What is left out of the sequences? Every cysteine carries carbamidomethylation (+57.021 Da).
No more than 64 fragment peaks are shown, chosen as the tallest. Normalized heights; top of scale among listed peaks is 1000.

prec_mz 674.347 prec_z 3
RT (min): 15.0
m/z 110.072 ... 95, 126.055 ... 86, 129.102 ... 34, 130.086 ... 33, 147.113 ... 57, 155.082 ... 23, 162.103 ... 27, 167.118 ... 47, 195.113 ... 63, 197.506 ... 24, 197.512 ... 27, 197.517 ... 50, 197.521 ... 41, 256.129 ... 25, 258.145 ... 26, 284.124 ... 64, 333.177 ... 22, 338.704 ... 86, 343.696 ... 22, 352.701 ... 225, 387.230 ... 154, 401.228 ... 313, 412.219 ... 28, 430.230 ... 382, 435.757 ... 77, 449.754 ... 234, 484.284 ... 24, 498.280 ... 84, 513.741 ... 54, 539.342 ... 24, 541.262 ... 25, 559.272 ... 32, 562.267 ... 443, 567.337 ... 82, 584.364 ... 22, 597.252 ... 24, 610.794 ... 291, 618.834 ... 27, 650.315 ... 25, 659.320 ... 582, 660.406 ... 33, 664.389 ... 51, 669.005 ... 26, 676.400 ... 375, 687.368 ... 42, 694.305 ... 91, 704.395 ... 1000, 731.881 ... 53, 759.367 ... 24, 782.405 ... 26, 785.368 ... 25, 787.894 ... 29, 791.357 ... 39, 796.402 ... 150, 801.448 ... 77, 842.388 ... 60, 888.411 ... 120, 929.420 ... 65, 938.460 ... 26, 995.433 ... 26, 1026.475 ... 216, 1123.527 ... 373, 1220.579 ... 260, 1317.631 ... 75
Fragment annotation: 147.113 = y1 +K | 333.177 = y3 +GE | 430.230 = y4 +P | 559.272 = y5 +E | 785.368 = y7 +PE | 842.388 = y8 +G | 929.420 = y9 +S | 1026.475 = y10 +P | 513.741 = y10(2+) | 1123.527 = y11 +P | 562.267 = y11(2+) | 1220.579 = y12 +P | 610.794 = y12(2+) | 1317.631 = y13 +P | 659.320 = y13(2+) | 567.337 = b5 | 704.395 = b6 +H | 352.701 = b6(2+) | 801.448 = b7 +P | 401.228 = b7(2+) | 449.754 = b8(2+) +P | 498.280 = b9(2+) +P | 618.834 = b12(2+) +PSG | 731.881 = b14(2+) +PE | 796.402 = b15(2+) +E | 129.102 = y1-H2O | 130.086 = y1-NH3 | 258.145 = y2-H2O | 412.219 = y4-H2O | 541.262 = y5-H2O | 650.315 = y13-H2O(2+) | 687.368 = b6-NH3 | 343.696 = b6-H2O(2+) | 787.894 = b15-NH3(2+) | 539.342 = a5 | 676.400 = a6 | 155.082 = int(GP) | 167.118 = int(PP-CO) | 195.113 = int(PP) | 284.124 = int(GPE) | 597.252 = int(PSGPEE) | 110.072 = Imm-H
Sequences that fit:
#1 RKGPQHPPPPSGPEEPGEK 99%
Modifications: none
Elemental formula: C88H137N27O28
Intensity explained: 85%
Backbone bonds with an ion: 12 of 18
Precursor neutral mass: 2020.019 Da

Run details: Sample: Homo sapiens. Experimental condition: strain: HEK293; material: cells; fraction: 10. Proteolytic enzyme: trypsin. Method used for fragmentation: HCD.